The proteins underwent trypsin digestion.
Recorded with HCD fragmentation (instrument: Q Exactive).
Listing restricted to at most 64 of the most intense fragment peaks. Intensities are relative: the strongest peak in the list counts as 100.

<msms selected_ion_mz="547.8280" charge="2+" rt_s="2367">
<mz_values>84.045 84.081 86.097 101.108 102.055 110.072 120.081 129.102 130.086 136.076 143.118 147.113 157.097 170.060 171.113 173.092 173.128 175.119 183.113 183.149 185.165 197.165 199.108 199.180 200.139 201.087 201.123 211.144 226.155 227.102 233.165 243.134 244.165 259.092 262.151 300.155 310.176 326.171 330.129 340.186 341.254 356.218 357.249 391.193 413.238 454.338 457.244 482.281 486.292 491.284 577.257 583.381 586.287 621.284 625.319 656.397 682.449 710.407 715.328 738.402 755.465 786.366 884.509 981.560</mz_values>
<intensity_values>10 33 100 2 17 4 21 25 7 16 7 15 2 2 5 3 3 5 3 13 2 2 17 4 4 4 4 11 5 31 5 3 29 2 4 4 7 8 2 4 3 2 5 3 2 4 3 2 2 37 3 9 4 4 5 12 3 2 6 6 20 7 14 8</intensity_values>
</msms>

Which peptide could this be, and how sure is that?
* IPEVGLELPK (confidence 0.99)

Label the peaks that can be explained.
84.045 imm(E-H2O), 84.081 imm(K-NH3), 86.097 imm(L/I), 101.108 imm(K), 102.055 imm(E), 129.102 y1-H2O, 130.086 y1-NH3, 143.118 internal GL-CO, 147.113 y1, 157.097 internal VG, 171.113 internal GL, 183.149 a2, 199.108 internal PE-CO, 211.144 b2, 226.155 y2-H2O, 227.102 internal PE, 243.134 internal LE, 244.165 y2, 300.155 internal GLE, 326.171 internal PEV, 340.186 b3, 356.218 internal LEL, 357.249 y3, 413.238 internal GLEL, 482.281 y9-H2O++, 486.292 y4, 491.284 y9++, 625.319 internal PEVGLE, 656.397 y6, 710.407 a7, 738.402 b7, 755.465 y7, 884.509 y8, 981.560 y9